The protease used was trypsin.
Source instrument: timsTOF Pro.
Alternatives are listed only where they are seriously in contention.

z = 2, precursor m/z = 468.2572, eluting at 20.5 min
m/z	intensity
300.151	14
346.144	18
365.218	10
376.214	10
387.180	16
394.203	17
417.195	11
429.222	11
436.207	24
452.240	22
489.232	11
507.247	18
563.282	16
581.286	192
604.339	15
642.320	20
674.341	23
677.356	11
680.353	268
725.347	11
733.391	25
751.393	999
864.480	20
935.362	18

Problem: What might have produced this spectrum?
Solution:
1) AIAVESFAK [0.99]

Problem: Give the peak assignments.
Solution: 751.393: y7, 680.353: y6, 581.286: y5, 733.391: y7-H2O, 452.240: y4, 864.480: y8, 563.282: y5-H2O, 300.151: internal-AVE, 365.218: y3

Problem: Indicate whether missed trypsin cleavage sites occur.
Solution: The peptide contains none.

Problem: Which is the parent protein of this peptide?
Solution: T-complex protein 1 subunit beta (PDIGIT_LOCUS14949, A0A9W4XRN8), residues 430 to 438.